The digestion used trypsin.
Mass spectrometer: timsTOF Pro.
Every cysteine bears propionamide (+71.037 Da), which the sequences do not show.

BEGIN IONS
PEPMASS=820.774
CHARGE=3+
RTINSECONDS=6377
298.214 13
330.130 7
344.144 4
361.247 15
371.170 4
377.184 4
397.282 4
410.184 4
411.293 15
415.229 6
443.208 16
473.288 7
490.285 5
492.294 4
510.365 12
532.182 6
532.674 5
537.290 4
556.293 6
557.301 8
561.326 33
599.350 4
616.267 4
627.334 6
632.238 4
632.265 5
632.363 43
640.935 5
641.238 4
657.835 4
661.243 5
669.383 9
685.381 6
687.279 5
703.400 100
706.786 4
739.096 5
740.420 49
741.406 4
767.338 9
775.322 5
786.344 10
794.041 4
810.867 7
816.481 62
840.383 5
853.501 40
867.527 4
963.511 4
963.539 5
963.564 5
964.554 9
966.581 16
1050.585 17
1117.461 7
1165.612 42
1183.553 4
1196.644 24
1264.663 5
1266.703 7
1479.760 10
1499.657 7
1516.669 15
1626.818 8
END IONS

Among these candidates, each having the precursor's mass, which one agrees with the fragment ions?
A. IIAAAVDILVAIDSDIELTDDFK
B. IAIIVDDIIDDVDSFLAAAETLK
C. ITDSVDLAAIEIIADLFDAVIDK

Option: B; peptide: IAIIVDDIIDDVDSFLAAAETLK. The b and y ion matches total 1 for A, 17 for B and 0 for C.

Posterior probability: 99%
Peak labels:
m/z 703.40: y7
m/z 816.48: y8
m/z 740.42: b7
m/z 632.36: y6
m/z 1165.61: y11
m/z 853.50: b8
m/z 561.33: y5
m/z 1196.64: b11
m/z 1050.59: y10
m/z 966.58: b9
m/z 411.29: b4
m/z 361.25: y3
m/z 298.21: b3
m/z 510.37: b5
m/z 1479.76: b14-H2O
m/z 1626.82: b15-H2O
m/z 330.13: int VDD
m/z 685.38: y7-H2O
m/z 963.54: y9
m/z 1264.66: y12
m/z 490.29: y4
m/z 397.28: int AIIV
m/z 344.14: int DDI